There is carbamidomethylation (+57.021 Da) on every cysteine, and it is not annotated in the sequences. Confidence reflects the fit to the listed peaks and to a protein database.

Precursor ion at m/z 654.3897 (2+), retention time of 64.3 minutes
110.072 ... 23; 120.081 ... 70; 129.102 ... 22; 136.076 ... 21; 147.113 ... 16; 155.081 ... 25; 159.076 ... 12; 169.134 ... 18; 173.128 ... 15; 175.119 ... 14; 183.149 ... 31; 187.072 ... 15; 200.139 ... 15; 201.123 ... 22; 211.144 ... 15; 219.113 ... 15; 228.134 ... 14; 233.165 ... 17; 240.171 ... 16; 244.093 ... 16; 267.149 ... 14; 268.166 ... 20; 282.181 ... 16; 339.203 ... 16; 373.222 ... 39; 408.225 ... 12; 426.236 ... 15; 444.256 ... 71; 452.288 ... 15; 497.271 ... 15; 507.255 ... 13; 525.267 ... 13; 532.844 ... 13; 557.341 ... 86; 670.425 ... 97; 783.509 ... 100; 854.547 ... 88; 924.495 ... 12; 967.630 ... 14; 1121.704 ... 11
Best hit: GEGPIALILAPTR
P(correct): 0.99
Modified residues: none
Chemical formula: C59H102N16O17
Monoisotopic mass: 1306.7609 Da
Precursor error: +3.0 ppm
Intensity explained: 68%
Bonds covered: 10 of 12
Order not fixed by the main ion series: G1-E2, P11-T12
Fragment matches: y7 783.509; y6 670.425; y8 854.547; y5 557.341; y4 444.256; y3 373.222; internal-PI-CO 183.149; internal-GP 155.081; internal-GPI 268.166; internal-GPIA 339.203; b3 244.093; internal-PIA 282.181; b2 187.072; internal-PI 211.144; a6 497.271; y9 967.630; y1 175.119; b6-H2O 507.255; y10^2 532.844; b6 525.267; a2 159.076; y11 1121.704

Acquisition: The analysed material came from Psylliodes chrysocephalus. Recorded for this sample: material: whole body, adult females (pool of 4). Digested with trypsin. Note that the data were acquired on Q Exactive with HCD fragmentation.